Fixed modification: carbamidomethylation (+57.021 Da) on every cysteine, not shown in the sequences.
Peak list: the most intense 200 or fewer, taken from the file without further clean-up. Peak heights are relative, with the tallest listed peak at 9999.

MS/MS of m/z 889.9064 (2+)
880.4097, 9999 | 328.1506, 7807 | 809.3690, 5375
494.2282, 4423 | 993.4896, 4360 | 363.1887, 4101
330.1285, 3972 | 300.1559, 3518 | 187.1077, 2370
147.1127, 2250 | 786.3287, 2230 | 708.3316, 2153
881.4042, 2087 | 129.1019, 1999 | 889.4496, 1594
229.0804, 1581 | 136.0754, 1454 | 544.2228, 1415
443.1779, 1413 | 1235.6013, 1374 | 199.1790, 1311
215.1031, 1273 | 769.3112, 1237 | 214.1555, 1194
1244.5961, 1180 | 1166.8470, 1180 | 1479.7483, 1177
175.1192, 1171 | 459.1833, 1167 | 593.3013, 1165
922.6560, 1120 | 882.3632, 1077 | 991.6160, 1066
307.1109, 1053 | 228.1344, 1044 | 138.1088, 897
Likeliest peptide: (+42.01)-ADVDTNQIATDVMSEK (confidence 99%)
Intensity explained: 78%
Bonds covered: 12 of 15
Precursor neutral mass: 1777.798 Da
Residues the ladder does not order: A1-D2, N6-Q7, S14-E15
Fragment annotation: 880.4097 = y8, 328.1506 = b3, 809.3690 = y7, 494.2282 = y4, 993.4896 = y9, 363.1887 = y3, 330.1285 = int. DVD, 300.1559 = a3, 187.1077 = int. DV-CO, 147.1127 = y1, 786.3287 = b7, 708.3316 = y6, 129.1019 = y1-H2O, 229.0804 = b2, 544.2228 = b5, 443.1779 = b4, 1235.6013 = y11, 215.1031 = int. DV, 769.3112 = b7-NH3, 459.1833 = int. DTNQ, 593.3013 = y5

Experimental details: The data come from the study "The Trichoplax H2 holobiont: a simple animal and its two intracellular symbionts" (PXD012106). The specimen is from Trichoplax sp. H2. Sample details: material: whole animals. Digestion protease: trypsin. Recorded with HCD fragmentation (instrument: Q Exactive).